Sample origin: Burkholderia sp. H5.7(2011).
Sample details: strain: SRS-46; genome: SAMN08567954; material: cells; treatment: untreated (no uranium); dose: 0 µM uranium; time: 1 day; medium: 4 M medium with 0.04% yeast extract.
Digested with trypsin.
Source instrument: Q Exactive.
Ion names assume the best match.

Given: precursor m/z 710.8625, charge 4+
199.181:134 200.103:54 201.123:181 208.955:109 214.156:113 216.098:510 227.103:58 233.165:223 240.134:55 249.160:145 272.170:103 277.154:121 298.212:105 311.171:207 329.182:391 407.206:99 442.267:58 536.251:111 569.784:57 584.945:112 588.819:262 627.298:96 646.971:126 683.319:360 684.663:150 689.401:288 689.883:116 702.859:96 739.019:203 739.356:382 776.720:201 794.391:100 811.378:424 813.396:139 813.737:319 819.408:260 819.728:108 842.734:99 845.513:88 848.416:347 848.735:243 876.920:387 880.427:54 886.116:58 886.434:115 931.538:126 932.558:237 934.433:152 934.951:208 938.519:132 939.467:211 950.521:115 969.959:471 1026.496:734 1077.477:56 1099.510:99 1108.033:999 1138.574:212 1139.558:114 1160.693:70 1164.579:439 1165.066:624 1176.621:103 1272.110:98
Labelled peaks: y3 (407.206), y4 (536.251), y5 (683.319), y6 (811.378), y7 (939.467), y9 (1138.574), y9++ (569.784), y10++ (627.298), y13++ (819.408), y14++ (876.920), y14+++ (584.945), y15++ (934.433), y16++ (969.959), y16+++ (646.971), y17++ (1026.496), y17+++ (684.663), y18++ (1108.033), y18+++ (739.019), y19++ (1164.579), y19+++ (776.720), y21++ (1272.110), y21+++ (848.416), y22+++ (886.116), b3 (298.212), y18-NH3++ (1099.510), AQ internal (200.103), LS internal (201.123), SQ internal (216.098), LY-CO internal (249.160), LY internal (277.154), LSQ-H2O internal (311.171), LSQ internal (329.182), LSQL internal (442.267), y18+++ 13C (739.356)
Sequences that fit:
1. LALSQLYLADDRLDDAQKQFETMR [0.99]
Modifications: none
Chemical formula: C123H198N34O41S
Calculated mass: 2839.4174 Da
Bonds covered: 16 of 23
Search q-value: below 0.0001
Measured neutral mass: 2839.421 Da